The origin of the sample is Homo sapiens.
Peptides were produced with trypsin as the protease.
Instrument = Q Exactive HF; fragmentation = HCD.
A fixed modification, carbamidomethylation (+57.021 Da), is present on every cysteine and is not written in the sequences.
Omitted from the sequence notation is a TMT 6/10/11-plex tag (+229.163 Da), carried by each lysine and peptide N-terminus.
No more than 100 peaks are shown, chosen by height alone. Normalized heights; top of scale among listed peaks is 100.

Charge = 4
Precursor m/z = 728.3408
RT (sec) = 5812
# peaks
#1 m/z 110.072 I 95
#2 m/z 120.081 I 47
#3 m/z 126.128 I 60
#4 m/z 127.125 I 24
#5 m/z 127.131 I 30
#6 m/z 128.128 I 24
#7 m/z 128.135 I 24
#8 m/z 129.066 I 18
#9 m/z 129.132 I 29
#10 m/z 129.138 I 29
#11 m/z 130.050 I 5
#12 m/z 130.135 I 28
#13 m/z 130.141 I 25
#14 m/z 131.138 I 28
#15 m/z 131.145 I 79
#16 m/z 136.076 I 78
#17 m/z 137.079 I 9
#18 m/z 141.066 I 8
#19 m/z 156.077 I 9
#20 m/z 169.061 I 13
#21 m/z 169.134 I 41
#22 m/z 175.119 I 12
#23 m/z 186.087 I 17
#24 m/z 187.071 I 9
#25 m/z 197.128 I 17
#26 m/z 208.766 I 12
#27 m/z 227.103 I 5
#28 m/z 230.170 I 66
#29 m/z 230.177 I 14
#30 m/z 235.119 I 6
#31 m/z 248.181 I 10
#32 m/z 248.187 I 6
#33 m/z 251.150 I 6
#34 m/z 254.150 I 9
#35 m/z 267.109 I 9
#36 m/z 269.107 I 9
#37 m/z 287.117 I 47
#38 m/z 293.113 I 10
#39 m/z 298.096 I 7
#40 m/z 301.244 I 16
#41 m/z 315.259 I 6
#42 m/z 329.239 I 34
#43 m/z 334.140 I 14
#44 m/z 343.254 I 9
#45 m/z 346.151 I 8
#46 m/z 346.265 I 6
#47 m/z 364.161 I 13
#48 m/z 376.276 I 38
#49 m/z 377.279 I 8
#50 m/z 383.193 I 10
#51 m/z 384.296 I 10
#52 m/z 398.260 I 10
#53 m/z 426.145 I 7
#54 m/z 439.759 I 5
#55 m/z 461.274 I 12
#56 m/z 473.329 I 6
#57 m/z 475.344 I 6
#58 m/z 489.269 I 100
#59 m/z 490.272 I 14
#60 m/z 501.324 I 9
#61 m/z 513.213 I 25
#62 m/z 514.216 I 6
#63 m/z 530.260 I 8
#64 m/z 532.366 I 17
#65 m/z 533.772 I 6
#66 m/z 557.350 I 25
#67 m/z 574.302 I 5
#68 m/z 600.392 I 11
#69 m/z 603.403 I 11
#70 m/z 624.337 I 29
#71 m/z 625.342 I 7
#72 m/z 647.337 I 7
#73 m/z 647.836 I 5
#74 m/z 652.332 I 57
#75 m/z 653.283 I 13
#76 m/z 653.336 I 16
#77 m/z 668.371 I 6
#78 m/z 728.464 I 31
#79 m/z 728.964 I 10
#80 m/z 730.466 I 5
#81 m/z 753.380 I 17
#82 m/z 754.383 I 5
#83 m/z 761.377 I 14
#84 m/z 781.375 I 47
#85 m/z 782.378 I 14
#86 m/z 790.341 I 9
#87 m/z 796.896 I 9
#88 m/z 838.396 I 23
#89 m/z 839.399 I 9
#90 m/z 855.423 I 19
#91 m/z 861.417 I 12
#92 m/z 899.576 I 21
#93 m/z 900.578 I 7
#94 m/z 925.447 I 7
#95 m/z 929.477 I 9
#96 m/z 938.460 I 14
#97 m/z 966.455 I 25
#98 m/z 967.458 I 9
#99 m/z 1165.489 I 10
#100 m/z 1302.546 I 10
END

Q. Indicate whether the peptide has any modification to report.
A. Nope.

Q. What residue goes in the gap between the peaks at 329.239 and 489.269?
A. The interval measures 160.030 and matches cysteine (C) with carbamidomethylation, residue mass 160.031.

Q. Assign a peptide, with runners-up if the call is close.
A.
* VCYEGQPVGEFIHCLQNHPEHM, probability 99%

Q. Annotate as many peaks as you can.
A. 287.12 = y2; 513.21 = y4; 1165.49 = y9; 1302.55 = y10; 329.24 = b1; 489.27 = b2; 652.33 = b3; 781.38 = b4; 838.40 = b5; 966.46 = b6; 269.11 = y2-18; 301.24 = a1; 461.27 = a2; 624.34 = a3; 753.38 = a4; 938.46 = a6; 169.06 = int EG-18; 169.13 = int PV-28; 186.09 = int GQ; 187.07 = int EG; 197.13 = int PV; 227.10 = int PE; 235.12 = int HP; 251.15 = int IH; 254.15 = int PVG; 267.11 = int EH; 293.11 = int YE; 298.10 = int HC; 334.14 = int GEF; 346.15 = int HPE-18; 364.16 = int HPE; 383.19 = int PVGE; 530.26 = int PVGEF; 110.07 = H immonium; 120.08 = F immonium; 136.08 = Y immonium; 230.17 = cleaved tag; 126.13 = tag reporter; 127.13 = tag reporter; 127.13 = tag reporter; 128.13 = tag reporter; 128.14 = tag reporter; 129.13 = tag reporter; 129.14 = tag reporter; 130.14 = tag reporter; 130.14 = tag reporter; 131.14 = tag reporter; 131.15 = tag reporter; 137.08 = Y immonium iso1; 490.27 = b2 iso1; 514.22 = y4 iso1; 625.34 = a3 iso1; 653.34 = b3 iso1; 754.38 = a4 iso1; 782.38 = b4 iso1; 839.40 = b5 iso1; 967.46 = b6 iso1

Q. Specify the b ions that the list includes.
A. b1, b2, b3, b4, b5 and b6.

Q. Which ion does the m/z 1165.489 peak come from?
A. m/z 1165.489 is identified as y9, representing the last 9 residues (CLQNHPEHM), charge 1+.

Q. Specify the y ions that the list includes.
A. y2, y4, y9 and y10.

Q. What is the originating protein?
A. Glycerol-3-phosphate dehydrogenase [NAD(+)], cytoplasmic (GPD1, P21695), residues 328 to 349.